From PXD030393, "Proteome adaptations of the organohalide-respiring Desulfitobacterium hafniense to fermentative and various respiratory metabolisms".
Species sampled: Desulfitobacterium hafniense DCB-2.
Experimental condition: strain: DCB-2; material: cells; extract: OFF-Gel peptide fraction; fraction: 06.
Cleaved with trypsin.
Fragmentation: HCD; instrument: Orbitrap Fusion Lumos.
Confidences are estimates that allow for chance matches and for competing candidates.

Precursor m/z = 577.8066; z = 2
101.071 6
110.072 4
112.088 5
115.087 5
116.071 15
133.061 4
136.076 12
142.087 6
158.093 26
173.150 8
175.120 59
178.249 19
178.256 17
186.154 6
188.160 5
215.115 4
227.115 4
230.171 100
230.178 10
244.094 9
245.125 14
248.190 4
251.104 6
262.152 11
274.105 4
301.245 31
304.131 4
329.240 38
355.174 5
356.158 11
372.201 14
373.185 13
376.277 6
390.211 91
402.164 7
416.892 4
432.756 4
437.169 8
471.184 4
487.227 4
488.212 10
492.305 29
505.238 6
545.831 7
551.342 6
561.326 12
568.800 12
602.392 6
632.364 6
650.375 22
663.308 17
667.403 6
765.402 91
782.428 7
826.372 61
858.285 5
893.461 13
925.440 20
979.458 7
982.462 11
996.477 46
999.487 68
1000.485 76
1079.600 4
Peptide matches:
* (+229.16)-VYSADQSR (confidence 99%)
Elemental formula: C46[13C]4H80N13[15N]O17
Backbone bonds with an ion: 6 of 7
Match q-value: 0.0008
Protein match: Putative amidase domain-containing protein (Dhaf_2504, B8FUB8)
Protein positions: 362-369
Species: Desulfitobacterium hafniense
Precursor neutral mass: 1153.599 Da
Stretches of unproven order: S3-A4
Assignments: 101.071 is Q immonium | 112.088 is R-17 immonium | 136.076 is Y immonium | 158.093 is y1-17 | 175.120 is y1 | 230.171 is cleaved tag | 244.094 is int. DQ | 245.125 is y2-17 | 251.104 is int. YS | 262.152 is y2 | 274.105 is int. SAD | 301.245 is a1 | 329.240 is b1 | 372.201 is y3-18 | 373.185 is y3-17 | 390.211 is y3 | 402.164 is int. SADQ | 437.169 is int. YSAD | 487.227 is y4-18 | 488.212 is y4-17 | 492.305 is b2 | 505.238 is y4 | 551.342 is a3 | 561.326 is b3-18 | 568.800 is p-18^2 | 632.364 is b4-18 | 650.375 is b4 | 663.308 is y6 | 765.402 is b5 | 826.372 is y7 | 893.461 is b6